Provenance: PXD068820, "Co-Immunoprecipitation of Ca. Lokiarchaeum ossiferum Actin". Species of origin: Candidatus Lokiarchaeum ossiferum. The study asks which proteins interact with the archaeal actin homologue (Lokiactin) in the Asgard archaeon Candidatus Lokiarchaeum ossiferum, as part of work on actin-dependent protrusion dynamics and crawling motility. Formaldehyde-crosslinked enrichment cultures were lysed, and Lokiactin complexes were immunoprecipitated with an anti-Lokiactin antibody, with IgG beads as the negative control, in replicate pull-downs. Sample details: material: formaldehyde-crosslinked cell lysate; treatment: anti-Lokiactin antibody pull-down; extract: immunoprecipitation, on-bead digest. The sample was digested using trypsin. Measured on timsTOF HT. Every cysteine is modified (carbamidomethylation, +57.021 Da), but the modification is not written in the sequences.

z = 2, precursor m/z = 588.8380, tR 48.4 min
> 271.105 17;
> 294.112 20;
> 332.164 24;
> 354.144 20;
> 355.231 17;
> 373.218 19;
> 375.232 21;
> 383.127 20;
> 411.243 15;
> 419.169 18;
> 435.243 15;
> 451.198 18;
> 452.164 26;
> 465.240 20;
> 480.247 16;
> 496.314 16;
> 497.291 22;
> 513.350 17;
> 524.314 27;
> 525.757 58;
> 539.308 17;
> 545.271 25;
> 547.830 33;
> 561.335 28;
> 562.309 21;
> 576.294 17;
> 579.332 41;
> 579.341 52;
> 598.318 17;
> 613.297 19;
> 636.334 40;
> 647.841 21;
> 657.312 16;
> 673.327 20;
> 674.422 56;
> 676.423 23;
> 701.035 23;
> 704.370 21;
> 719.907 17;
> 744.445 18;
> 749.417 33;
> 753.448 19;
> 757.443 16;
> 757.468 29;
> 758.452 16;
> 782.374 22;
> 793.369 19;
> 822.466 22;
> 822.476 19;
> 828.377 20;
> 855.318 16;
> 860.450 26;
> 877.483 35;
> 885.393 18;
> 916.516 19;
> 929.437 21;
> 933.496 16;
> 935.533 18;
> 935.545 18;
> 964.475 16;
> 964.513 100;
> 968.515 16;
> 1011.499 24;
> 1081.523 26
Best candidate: VLSQLDLFNK (99%)
Modifications: none | Formula: C54H89N13O16 | Monoisotopic mass: 1175.6550 Da | Matched intensity: 19% | Source protein: Iron-containing alcohol dehydrogenase (NEF87_003376, A0ABY6HUK6)
Peak annotations:
> 271.105 17 [none];
> 294.112 20 [none];
> 332.164 24 [none];
> 354.144 20 [none];
> 355.231 17 [none];
> 373.218 19 [none];
> 375.232 21 [none];
> 383.127 20 [none];
> 411.243 15 [none];
> 419.169 18 [none];
> 435.243 15 [none];
> 451.198 18 [none];
> 452.164 26 [none];
> 465.240 20 [none];
> 480.247 16 [none];
> 496.314 16 [none];
> 497.291 22 [none];
> 513.350 17 [none];
> 524.314 27 [b5-NH3];
> 525.757 58 [none];
> 539.308 17 [y9++];
> 545.271 25 [none];
> 547.830 33 [none];
> 561.335 28 [none];
> 562.309 21 [none];
> 576.294 17 [none];
> 579.332 41 [none];
> 579.341 52 [none];
> 598.318 17 [none];
> 613.297 19 [none];
> 636.334 40 [y5];
> 647.841 21 [none];
> 657.312 16 [none];
> 673.327 20 [none];
> 674.422 56 [none];
> 676.423 23 [none];
> 701.035 23 [none];
> 704.370 21 [none];
> 719.907 17 [none];
> 744.445 18 [none];
> 749.417 33 [y6];
> 753.448 19 [none];
> 757.443 16 [none];
> 757.468 29 [none];
> 758.452 16 [none];
> 782.374 22 [none];
> 793.369 19 [none];
> 822.466 22 [none];
> 822.476 19 [none];
> 828.377 20 [none];
> 855.318 16 [none];
> 860.450 26 [y7-NH3];
> 877.483 35 [y7];
> 885.393 18 [none];
> 916.516 19 [b8];
> 929.437 21 [none];
> 933.496 16 [none];
> 935.533 18 [none];
> 935.545 18 [none];
> 964.475 16 [none];
> 964.513 100 [y8];
> 968.515 16 [none];
> 1011.499 24 [none];
> 1081.523 26 [none]